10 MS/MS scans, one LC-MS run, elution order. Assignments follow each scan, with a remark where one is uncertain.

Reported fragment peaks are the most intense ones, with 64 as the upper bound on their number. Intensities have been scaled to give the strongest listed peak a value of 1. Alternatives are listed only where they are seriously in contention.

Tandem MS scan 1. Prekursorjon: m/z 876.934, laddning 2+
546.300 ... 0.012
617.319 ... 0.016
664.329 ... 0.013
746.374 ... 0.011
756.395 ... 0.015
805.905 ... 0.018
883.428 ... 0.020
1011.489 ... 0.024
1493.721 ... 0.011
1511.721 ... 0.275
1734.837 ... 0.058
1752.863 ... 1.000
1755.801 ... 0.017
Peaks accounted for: 546.300: y4+, 746.374: y6+ +EA, 883.428: y7+ +H, 1011.489: y9+ +GA, 664.329: y13++, 1511.721: y15+ +PS, 805.905: y16++ +V, 1493.721: y15-H2O+, 1752.863: prec+
Match: AAVPSGASTGAHEANEKR (highly likely)

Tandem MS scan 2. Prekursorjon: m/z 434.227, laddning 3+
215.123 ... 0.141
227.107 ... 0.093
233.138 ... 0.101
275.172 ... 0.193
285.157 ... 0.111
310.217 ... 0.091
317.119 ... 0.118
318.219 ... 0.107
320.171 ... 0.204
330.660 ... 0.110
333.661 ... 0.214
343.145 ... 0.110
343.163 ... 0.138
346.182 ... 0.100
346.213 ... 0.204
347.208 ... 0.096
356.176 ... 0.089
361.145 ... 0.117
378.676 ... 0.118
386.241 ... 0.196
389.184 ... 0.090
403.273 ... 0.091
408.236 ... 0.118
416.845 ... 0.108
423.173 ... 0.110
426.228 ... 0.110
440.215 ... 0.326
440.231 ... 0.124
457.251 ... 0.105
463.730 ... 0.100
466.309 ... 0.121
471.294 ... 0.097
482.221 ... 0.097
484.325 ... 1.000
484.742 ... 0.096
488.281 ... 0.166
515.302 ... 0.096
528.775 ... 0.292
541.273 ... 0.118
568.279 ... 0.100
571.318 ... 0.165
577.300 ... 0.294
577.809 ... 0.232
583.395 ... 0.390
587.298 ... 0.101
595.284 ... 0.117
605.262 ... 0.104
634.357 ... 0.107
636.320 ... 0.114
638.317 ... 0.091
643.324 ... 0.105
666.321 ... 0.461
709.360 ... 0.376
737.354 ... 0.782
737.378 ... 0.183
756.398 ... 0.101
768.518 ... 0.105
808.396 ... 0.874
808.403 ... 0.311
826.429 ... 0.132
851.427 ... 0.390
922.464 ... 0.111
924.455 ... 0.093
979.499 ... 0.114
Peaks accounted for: 275.172: y3+ +AGK, 346.213: y4+ +A, 488.281: y6+ +AA, 528.775: y11++, 577.300: y12++ +P, 587.298: b5+, 484.742: y10-NH3++
Match: FPARDPEAAAAGK (highly likely)

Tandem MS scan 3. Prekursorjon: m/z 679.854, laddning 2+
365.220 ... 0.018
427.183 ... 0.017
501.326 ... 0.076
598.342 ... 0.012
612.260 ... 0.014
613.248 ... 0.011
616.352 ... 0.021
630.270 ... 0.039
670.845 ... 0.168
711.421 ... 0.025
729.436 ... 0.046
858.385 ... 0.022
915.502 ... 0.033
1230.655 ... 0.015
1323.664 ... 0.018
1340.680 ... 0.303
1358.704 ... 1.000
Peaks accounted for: 501.326: y4+, 616.352: y5+ +D, 858.385: b9+, 598.342: y5-H2O+, 670.845: prec-H2O++, 1358.704: prec+
Match: DVLGASAEDVARR (about even)

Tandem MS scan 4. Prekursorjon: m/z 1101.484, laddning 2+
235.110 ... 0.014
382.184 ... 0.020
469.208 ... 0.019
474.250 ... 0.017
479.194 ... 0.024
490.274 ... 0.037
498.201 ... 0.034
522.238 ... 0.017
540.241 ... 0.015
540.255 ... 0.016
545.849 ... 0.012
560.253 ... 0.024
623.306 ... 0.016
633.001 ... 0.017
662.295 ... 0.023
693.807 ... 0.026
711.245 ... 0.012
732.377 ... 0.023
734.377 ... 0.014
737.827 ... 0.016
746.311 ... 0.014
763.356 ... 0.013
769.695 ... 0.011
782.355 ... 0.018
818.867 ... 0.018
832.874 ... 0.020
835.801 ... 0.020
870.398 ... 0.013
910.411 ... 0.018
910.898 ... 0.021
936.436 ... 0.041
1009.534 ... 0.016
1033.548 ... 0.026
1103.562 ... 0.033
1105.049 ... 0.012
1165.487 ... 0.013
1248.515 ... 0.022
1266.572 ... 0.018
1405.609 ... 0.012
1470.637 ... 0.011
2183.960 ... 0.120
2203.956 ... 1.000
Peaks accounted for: 490.274: y4+, 732.377: y7+ +GNA, 1165.487: y11+, 1266.572: y12+ +T, 737.827: y14++ +AH, 910.898: y18++, 235.110: b2+ +AY, 469.208: b4+ +FS, 540.241: b5+ +A, 936.436: b9+, 1248.515: y12-H2O+, 693.807: y13-NH3++, 522.238: b5-H2O+
Match: AYFSATSAHTC(+57.02)TGDGNAMALR (highly likely)

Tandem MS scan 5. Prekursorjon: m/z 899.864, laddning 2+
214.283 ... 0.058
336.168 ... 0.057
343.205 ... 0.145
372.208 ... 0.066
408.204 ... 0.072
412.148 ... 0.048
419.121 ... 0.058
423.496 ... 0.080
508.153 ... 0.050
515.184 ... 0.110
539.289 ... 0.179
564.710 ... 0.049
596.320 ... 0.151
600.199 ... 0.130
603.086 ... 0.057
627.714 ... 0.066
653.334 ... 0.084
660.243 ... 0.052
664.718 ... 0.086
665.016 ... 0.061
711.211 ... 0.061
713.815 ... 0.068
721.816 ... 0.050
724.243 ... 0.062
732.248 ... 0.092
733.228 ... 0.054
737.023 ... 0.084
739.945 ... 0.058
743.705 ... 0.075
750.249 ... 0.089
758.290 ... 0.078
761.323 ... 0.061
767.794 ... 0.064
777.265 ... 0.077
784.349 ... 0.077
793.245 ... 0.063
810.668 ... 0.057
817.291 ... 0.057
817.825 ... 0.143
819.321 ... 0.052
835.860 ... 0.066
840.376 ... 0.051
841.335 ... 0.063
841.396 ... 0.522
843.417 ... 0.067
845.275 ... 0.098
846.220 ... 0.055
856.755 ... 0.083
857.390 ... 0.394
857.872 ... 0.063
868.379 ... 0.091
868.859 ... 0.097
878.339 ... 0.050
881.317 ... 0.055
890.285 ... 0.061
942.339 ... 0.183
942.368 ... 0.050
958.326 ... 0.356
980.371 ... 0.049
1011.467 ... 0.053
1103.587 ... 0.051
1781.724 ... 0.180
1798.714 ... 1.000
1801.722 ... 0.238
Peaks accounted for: 600.199: y5+, 845.275: y8+ +GGM, 942.339: y9+ +P, 539.289: b7+, 596.320: b8+ +G, 653.334: b9+ +G, 857.390: b11+ +GM(+15.99), 1011.467: b13+ +PG, 878.339: y9-CH4SO+, 840.376: b11-NH3+, 1798.714: prec+
Match: KGGGAPAGGGM(+15.99)PGGMGDM(+15.99)DF (more likely than not); else KGGGAPAGGGM(+15.99)PGGM(+15.99)GDMDF (less likely); else KGGGAPAGGGMPGGM(+15.99)GDM(+15.99)DF (less likely)

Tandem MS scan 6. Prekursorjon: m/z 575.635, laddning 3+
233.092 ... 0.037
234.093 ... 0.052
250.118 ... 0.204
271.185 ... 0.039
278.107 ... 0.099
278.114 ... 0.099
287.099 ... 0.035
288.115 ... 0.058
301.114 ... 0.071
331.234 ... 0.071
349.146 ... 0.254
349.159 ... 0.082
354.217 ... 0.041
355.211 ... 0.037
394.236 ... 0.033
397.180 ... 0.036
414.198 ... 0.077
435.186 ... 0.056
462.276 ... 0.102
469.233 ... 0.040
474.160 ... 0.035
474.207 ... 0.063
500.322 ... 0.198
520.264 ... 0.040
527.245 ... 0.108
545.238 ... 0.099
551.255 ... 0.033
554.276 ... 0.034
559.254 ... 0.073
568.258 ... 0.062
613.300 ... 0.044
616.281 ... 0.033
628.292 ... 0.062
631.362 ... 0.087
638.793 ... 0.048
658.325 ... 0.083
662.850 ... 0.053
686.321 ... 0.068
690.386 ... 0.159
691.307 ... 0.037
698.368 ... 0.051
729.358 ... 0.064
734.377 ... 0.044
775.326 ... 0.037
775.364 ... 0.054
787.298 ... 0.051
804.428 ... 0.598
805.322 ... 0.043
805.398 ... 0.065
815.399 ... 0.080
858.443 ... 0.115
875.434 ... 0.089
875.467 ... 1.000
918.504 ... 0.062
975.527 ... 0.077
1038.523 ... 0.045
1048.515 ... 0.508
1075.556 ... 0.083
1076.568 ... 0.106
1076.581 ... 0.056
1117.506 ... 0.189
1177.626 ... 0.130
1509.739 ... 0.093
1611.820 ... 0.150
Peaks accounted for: 500.322: y4+, 631.362: y5+ +M, 918.504: y8+ +SSI, 975.527: y9+ +G, 1076.581: y10+ +T, 1177.626: y11+ +T, 662.850: y12++ +F, 698.368: y13++ +A, 1611.820: y15+ +TD
Match: LTDAFTTGSSIMPQKK (highly likely)

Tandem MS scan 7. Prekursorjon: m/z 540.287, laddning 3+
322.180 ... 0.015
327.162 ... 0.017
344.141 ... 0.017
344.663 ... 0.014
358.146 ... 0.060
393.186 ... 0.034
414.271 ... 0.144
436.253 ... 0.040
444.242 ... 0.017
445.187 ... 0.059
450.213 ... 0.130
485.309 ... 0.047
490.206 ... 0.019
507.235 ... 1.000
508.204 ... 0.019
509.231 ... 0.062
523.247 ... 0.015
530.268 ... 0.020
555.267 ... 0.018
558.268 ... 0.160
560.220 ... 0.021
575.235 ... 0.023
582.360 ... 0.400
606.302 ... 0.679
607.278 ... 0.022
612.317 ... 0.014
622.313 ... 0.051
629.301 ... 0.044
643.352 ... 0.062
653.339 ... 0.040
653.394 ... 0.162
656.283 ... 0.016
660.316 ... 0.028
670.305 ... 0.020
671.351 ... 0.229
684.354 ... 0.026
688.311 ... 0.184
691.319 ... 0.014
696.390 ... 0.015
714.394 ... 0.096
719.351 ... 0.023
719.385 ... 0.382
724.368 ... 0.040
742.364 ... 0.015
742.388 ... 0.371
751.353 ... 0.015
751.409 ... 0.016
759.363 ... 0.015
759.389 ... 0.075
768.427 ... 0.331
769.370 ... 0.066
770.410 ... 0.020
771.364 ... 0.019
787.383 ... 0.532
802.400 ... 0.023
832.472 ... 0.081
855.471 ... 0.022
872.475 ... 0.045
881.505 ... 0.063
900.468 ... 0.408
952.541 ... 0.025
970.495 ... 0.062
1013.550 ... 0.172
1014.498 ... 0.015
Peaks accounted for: 393.186: y3+ +MSR, 450.213: y4+ +G, 507.235: y5+ +G, 606.302: y6+ +V, 719.385: y7+ +L, 832.472: y8+ +I, 444.242: b4+, 688.311: b6+ +DE, 344.663: b6++, 787.383: b7+ +V, 900.468: b8+ +I, 1013.550: b9+ +L, 490.206: y5-NH3+, 670.305: b6-H2O+, 769.370: b7-H2O+, 660.316: a6+, 759.389: a7+, 872.475: a8+
Match: KSDIDEVILVGGMSR (almost certain)

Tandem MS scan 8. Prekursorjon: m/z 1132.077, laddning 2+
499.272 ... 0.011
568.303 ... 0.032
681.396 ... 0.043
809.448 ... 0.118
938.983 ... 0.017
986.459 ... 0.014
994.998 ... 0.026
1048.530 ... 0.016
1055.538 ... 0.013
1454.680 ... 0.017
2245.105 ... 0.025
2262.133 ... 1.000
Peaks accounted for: 1454.680: y13+, 568.303: b6+, 681.396: b7+ +L, 809.448: b8+ +Q
Match: APNTIALQPGMIVSNEPGYYK (about even)

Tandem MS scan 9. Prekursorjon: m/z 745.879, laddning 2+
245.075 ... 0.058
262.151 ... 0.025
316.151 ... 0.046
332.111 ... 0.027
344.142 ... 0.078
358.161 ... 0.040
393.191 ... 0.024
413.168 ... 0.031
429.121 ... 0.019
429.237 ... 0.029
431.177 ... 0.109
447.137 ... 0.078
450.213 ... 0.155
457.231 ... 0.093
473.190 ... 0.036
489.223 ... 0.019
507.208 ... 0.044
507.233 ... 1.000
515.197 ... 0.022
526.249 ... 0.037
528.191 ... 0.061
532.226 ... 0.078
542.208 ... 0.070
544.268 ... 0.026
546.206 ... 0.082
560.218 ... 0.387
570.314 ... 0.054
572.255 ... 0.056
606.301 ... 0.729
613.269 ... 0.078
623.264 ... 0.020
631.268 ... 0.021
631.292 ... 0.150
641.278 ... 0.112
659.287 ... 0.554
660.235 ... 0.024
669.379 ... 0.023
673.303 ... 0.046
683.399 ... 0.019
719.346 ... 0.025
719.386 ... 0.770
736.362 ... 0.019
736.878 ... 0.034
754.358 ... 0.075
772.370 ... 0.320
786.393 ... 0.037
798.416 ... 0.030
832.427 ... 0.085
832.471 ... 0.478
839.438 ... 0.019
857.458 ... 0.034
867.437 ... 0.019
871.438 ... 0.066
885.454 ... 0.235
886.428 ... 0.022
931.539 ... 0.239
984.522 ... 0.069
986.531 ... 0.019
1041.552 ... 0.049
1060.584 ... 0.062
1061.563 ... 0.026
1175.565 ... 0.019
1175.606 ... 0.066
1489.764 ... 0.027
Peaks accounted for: 262.151: y2+ +SR, 393.191: y3+ +M, 450.213: y4+ +G, 507.233: y5+ +G, 606.301: y6+ +V, 719.386: y7+ +L, 832.471: y8+ +I, 931.539: y9+ +V, 1060.584: y10+ +E, 1175.606: y11+ +D, 316.151: b3+ +SDI, 431.177: b4+ +D, 560.218: b5+ +E, 659.287: b6+ +V, 772.370: b7+ +I, 885.454: b8+ +L, 984.522: b9+ +V, 1041.552: b10+ +G, 489.223: y5-H2O+, 413.168: b4-H2O+, 542.208: b5-H2O+, 641.278: b6-H2O+, 754.358: b7-H2O+, 867.437: b8-H2O+, 532.226: a5+, 631.292: a6+, 857.458: a8+, 736.878: prec-H2O++, 245.075: int(DE), 344.142: int(DID), 358.161: int(IDE), 457.231: int(IDEV), 473.190: int(DIDE)
Match: SDIDEVILVGGMSR (almost certain)

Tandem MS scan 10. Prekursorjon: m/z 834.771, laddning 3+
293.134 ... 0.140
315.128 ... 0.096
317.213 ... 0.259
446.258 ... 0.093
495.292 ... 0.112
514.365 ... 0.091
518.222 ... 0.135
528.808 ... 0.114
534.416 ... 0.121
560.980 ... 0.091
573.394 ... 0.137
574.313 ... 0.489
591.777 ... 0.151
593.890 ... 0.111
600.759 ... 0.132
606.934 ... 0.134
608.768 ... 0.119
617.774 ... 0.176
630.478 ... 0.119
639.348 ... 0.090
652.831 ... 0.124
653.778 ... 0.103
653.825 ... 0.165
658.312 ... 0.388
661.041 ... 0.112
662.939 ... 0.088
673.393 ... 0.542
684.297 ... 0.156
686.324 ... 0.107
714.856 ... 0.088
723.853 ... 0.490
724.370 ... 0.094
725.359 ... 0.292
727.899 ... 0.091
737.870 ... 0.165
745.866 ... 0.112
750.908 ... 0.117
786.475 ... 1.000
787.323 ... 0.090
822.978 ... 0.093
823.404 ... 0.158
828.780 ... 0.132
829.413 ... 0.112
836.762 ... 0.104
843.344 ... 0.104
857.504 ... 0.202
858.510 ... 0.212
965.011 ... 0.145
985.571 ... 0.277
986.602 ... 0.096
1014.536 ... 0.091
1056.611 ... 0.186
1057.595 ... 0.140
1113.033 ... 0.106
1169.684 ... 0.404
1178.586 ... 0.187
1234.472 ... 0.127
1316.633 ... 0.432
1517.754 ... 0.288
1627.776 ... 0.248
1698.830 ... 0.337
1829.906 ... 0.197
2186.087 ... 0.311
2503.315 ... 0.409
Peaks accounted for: 317.213: y3+ +GLK, 446.258: y4+ +E, 574.313: y5+ +Q, 673.393: y6+ +V, 786.475: y7+ +I, 857.504: y8+ +A, 985.571: y9+ +Q, 1056.611: y10+ +A, 528.808: y10++, 1169.684: y11+ +L, 617.774: b13++, 723.853: b15++ +VL, 1517.754: b16+ +A, 823.404: b17++ +Q, 1829.906: b19+ +AI, 965.011: b20++ +V, 2186.087: b22+ +QE, 1178.586: b24++ +GL, 684.297: b7-H2O+, 843.344: b9-NH3+, 608.768: b13-H2O++, 658.312: b14-H2O++, 714.856: b15-H2O++, 1627.776: b17-H2O+, 1698.830: b18-H2O+, 828.780: prec-H2O+++, 315.128: int(QEG), 858.510: y8+ isotope
Match: TNDKAGDGTTTATVLAQAIVQEGLK (highly likely)

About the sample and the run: The sample is from Caulobacter vibrioides NA1000. Caulobacter vibrioides strains with mutated or truncated PcoB (outer membrane copper transporter) and PcoA were compared by proteomics of periplasmic/outer membrane fractions. The study asks how the PcoB N-terminal domain affects PcoA and PcoB abundance and stability. Periplasmic/OM extraction with Zwittergent, FASP digestion with trypsin or trypsin/Glu-C, nanoElute C18 column, timsTOF Pro PASEF, Mascot search. Recorded for this sample: strain: NA1000; medium: PYE. The peptides result from digestion with trypsin. Instrument | timsTOF Pro.